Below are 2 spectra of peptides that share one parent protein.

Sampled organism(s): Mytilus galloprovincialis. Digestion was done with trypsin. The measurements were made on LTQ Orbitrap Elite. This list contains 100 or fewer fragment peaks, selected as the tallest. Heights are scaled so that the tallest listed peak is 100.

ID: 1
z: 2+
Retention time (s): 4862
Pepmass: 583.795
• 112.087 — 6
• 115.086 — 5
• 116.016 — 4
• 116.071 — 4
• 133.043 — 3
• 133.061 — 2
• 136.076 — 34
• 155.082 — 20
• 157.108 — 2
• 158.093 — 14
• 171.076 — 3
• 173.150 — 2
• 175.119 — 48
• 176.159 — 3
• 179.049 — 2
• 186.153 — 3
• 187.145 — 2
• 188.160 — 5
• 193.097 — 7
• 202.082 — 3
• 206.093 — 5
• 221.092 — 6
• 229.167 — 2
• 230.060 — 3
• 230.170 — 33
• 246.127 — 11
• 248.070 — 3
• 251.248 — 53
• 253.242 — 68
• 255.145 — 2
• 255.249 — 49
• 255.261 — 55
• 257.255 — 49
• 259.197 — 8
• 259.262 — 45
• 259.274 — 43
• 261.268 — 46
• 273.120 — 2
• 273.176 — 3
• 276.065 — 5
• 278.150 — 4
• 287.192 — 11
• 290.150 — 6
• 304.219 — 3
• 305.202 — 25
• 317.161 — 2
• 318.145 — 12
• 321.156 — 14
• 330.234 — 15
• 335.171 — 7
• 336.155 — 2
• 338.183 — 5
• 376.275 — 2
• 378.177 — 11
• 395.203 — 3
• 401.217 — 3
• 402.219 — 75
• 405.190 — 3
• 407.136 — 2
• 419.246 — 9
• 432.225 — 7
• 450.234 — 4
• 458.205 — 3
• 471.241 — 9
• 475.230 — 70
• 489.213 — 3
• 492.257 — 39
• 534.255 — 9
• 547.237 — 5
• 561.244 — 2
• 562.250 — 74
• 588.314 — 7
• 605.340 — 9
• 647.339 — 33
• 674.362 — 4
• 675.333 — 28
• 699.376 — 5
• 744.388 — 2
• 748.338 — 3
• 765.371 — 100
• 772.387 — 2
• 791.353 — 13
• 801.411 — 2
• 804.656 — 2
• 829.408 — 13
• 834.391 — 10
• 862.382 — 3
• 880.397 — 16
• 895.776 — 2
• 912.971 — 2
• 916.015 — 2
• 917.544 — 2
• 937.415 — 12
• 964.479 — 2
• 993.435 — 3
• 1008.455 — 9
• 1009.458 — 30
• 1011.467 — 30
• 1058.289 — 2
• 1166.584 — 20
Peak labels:
175.119: y1 +R
338.183: y2 +Y
395.203: y3 +G
492.257: y4 +P
605.340: y5 +L
765.371: y6 +C[Carbamidomethyl]
880.397: y7 +N[Deamidated]
287.192: b1 +[TMT6plex]-G
402.219: b2 +N[Deamidated]
562.250: b3 +C[Carbamidomethyl]
675.333: b4 +L
772.387: b5 +P
829.408: b6 +G
157.108: y1-H2O
158.093: y1-NH3
321.156: y2-NH3
378.177: y3-NH3
475.230: y4-NH3
588.314: y5-NH3
748.338: y6-NH3
259.197: a1
534.255: a3
647.339: a4
744.388: a5
801.411: a6
1166.584: parent
155.082: internal-PG
193.097: internal-GY-CO
221.092: internal-GY
248.070: internal-N[Deamidated]C[Carbamidomethyl]-CO
276.065: internal-N[Deamidated]C[Carbamidomethyl]
318.145: internal-PGY
112.087: imm. R-NH3
133.043: imm. C(cam)
136.076: imm. Y
230.170: tag ion
Hits:
1. [TMT6plex]-GN[Deamidated]C[Carbamidomethyl]LPGYR 0.99

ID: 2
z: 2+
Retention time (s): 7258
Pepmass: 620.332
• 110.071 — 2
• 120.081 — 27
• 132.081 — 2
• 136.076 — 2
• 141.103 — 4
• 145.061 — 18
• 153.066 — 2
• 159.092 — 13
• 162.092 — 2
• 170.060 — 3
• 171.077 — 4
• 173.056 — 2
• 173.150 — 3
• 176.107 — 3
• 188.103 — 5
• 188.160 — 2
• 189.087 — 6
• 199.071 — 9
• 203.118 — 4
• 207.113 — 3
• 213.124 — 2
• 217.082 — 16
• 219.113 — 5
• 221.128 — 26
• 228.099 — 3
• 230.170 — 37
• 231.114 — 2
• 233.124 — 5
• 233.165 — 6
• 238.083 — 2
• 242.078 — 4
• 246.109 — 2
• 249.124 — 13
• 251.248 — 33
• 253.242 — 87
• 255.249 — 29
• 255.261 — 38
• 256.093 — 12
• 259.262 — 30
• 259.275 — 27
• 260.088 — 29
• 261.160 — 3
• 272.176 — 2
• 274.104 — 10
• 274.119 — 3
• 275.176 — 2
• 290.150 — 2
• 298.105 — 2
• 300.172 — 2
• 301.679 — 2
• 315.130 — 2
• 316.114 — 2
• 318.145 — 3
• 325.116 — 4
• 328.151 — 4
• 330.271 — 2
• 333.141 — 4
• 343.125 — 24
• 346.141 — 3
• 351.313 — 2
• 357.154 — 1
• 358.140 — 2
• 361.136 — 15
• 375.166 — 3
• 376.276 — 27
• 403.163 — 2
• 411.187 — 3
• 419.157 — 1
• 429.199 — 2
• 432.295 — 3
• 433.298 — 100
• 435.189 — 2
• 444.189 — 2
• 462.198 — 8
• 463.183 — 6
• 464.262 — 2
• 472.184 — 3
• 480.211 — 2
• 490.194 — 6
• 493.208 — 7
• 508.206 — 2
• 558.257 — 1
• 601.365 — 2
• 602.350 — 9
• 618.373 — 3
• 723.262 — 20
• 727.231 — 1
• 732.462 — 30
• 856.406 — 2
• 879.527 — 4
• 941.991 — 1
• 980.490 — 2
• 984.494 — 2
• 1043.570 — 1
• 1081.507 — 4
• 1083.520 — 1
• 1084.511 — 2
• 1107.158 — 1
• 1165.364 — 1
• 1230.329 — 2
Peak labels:
376.276: y1 +K[TMT6plex]
433.298: y2 +G
732.462: y4 +LW
879.527: y5 +F
145.061: b2 +SG
260.088: b3 +D
361.136: b4 +T
508.206: b5 +F
601.365: y3-H2O
602.350: y3-NH3
242.078: b3-H2O
343.125: b4-H2O
490.194: b5-H2O
333.141: a4
480.211: a5
256.093: internal-GDT-H2O
274.104: internal-GDT
120.081: imm. F
159.092: imm. W
230.170: tag ion
Hits:
1. SGDTFLWGK[TMT6plex] 0.99

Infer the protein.
Uncharacterized protein (MGAL_10B058600, A0A8B6F3H4).